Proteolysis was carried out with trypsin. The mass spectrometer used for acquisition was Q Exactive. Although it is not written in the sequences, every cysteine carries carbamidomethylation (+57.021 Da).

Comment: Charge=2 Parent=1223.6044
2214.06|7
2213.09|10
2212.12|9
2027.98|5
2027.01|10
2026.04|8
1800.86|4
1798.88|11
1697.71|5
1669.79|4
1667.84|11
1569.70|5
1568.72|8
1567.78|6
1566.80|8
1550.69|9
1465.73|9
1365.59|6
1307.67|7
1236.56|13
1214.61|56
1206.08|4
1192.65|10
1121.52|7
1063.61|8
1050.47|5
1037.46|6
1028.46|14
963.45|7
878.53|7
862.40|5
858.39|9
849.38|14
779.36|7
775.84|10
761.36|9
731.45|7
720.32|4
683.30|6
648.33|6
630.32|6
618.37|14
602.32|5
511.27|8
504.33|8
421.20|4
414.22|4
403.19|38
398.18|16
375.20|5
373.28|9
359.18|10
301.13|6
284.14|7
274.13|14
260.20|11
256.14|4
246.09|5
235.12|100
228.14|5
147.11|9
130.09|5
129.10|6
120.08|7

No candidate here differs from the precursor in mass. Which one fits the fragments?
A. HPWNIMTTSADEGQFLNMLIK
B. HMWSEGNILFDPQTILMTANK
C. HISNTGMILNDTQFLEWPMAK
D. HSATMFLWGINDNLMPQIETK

HPWNIMTTSADEGQFLNMLIK, option A. Matching b and y ions: 21 for A, 1 for B, 2 for C and 1 for D.

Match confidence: 0.99
Fragment assignments:
120.08,imm(F)
129.10,y1-18
130.09,y1-17
147.11,y1
228.14,internal-NI
235.12,b2
246.09,internal-NM
256.14,internal-PW-28
260.20,y2
284.14,internal-PW
301.13,internal-WN
359.18,internal-NIM
373.28,y3
375.20,internal-FLN
398.18,internal-PWN
403.19,b3-18
414.22,internal-WNI
421.20,b3
504.33,y4
511.27,internal-PWNI
618.37,y5
630.32,b5-18
648.33,b5
683.30,b12-18(2+)
731.45,y6
761.36,b6-18
775.84,b14-18(2+)
779.36,b6
849.38,b15-18(2+)
858.39,b15(2+)
862.40,b7-18
878.53,y7
963.45,b8-18
1028.46,b18-18(2+)
1037.46,b18(2+)
1050.47,b9-18
1063.61,y9
1121.52,b10-18
1192.65,y10
1214.61,p-18(2+)
1236.56,b11-18
1307.67,y11
1365.59,b12-18
1465.73,y13
1550.69,b14-18
1566.80,y14
1667.84,y15
1697.71,b15-18
1798.88,y16
2212.12,y19